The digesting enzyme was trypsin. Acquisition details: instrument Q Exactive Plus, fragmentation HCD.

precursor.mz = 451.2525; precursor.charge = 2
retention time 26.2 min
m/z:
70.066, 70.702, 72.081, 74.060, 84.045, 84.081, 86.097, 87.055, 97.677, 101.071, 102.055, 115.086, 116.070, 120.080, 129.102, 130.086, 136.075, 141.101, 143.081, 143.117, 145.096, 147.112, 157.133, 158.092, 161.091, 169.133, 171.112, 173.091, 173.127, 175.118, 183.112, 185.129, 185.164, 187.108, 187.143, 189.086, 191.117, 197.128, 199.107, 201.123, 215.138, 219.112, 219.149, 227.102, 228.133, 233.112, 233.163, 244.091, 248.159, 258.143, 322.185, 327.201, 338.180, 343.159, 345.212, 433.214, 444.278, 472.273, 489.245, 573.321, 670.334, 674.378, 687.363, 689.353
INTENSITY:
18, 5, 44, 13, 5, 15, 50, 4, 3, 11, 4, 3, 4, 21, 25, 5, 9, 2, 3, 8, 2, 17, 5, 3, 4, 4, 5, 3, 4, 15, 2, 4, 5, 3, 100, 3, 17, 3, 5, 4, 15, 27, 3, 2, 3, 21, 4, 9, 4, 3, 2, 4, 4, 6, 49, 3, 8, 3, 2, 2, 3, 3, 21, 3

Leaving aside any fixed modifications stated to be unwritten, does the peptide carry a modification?
Negative.

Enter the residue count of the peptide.
It has 8 residues.

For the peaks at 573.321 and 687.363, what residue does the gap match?
The gap comes to 114.042. The residue that fits is asparagine (N), residue mass 114.043.

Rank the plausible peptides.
{"TLNEVPTK": "99%"}

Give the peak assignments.
147.11 = y1 | 248.16 = y2 | 345.21 = y3 | 444.28 = y4 | 573.32 = y5 | 687.36 = y6 | 215.14 = b2 | 129.10 = y1-H2O | 130.09 = y1-NH3 | 327.20 = y3-H2O | 670.33 = y6-NH3 | 197.13 = b2-H2O | 74.06 = a1 | 187.14 = a2 | 171.11 = int. PT-CO | 199.11 = int. PT | 228.13 = int. LN | 244.09 = int. NE | 343.16 = int. NEV | 70.07 = imm P | 72.08 = imm V | 84.05 = imm E-H2O | 84.08 = imm K-NH3 | 86.10 = imm L/I | 87.06 = imm N | 102.06 = imm E

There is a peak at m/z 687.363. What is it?
For m/z 687.363, the assignment is y6: the last 6 residues (NEVPTK), charge 1+.

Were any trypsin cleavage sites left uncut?
No site was missed.